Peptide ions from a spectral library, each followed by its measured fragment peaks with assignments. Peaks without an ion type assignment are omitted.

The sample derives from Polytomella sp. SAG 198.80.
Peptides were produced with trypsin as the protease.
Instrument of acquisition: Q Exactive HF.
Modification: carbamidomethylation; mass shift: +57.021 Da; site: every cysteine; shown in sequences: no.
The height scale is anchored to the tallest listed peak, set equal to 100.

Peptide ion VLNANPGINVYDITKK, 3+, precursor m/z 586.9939
129.102	7 y1-H2O
185.164	10 a2
213.159	4 b2
300.128	4 internal-NAN
327.202	4 b3
376.254	3 y3
382.206	6 internal-NPGI
481.274	4 internal-PGINV
489.336	6 y4
495.254	4 b5-NH3
512.278	5 b5
604.361	8 y5
624.350	32 y11++
644.340	3 internal-PGINVY
649.331	3 b7-NH3
767.424	30 y6
866.494	14 y7
876.460	5 b9-NH3
963.500	4 y8-NH3
980.534	52 y8
1075.604	16 y9-H2O
1150.629	25 y10
1247.694	100 y11
Estimated probability: 99%

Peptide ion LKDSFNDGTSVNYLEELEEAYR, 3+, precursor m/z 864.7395
136.075	2 Imm-Y
175.119	2 y1
243.134	1 internal-LE
338.184	2 y2
372.178	2 internal-LEE
409.217	5 y3
520.244	2 y4-H2O
538.262	11 y4
591.309	1 b5
631.289	2 b12-NH3++
649.294	3 y5-H2O
667.302	24 y5
705.352	2 b6
712.327	3 b13-H2O++
721.326	5 b13++
780.389	32 y6
820.378	5 b7
891.417	5 y7-H2O
909.425	48 y7
978.451	5 b9
1020.462	21 y8-H2O
1038.472	100 y8
1047.465	11 b10-H2O
1065.473	5 b10
1151.556	62 y9
1164.537	12 b11
1278.581	19 b12
1314.622	20 y10
1428.664	26 y11
Estimated probability: 99%

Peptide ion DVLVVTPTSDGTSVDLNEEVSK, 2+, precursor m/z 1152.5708
187.107	1 a2
213.159	1 internal-VL
215.101	7 b2
234.143	1 y2
300.189	2 a3
312.227	1 internal-VLV
328.184	26 b3
399.257	2 a4
401.164	2 internal-PTSD
415.219	1 internal-SVDL
427.252	20 b4
462.252	2 y4
526.319	6 b5
559.231	1 internal-PTSDGT
591.290	2 y5
627.368	3 b6
688.317	1 y6-NH3
705.336	8 y6
818.422	15 y7
839.386	9 y16++
933.446	18 y8
1032.502	6 y9
1119.550	15 y10
1220.584	5 y11
1277.610	33 y12
1392.640	10 y13
1479.667	15 y14
1580.709	10 y15
1659.738	21 y16-H2O
1677.769	100 y16
1761.789	10 y17-NH3
1778.810	39 y17
1877.870	21 y18
Estimated probability: 99%